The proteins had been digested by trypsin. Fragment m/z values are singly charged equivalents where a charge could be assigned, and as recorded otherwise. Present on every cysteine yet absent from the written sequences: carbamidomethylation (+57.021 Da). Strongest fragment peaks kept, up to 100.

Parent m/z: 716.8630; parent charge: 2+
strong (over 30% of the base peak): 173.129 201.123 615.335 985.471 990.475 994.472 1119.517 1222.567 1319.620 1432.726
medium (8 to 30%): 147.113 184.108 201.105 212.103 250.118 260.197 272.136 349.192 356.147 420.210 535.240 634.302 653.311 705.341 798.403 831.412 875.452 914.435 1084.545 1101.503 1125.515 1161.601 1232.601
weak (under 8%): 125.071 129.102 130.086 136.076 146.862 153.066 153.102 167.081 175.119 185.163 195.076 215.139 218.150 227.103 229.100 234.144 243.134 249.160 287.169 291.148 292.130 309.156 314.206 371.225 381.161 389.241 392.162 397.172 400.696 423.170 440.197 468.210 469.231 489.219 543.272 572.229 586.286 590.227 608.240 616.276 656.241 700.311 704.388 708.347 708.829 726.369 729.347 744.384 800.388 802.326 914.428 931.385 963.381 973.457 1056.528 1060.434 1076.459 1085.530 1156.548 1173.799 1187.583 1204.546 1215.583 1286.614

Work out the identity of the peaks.
y1 +K at 147.113; y2 +A at 218.150; y3 +M at 349.192; y7 at 704.388; y12 at 1161.601; b2 +RN(+0.98) at 272.136; b6 at 616.276; b7 +I at 729.347; b8 +A at 800.388; b8 2+ at 400.696; b9 +N at 914.435; b10 +A at 985.471; b11 +V at 1084.545; b12 +M at 1215.583; b13 +A at 1286.614; y1-H2O at 129.102; y1-NH3 at 130.086; y2-NH3 at 201.123; a12 at 1187.583; precursor-NH3 2+ at 708.347; precursor at 1432.726

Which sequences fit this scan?
RN(+0.98)GSAEIANAVMAK
Probability: 99%

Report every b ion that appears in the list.
b2, b6, b7, b8, b9, b10, b11, b12 and b13.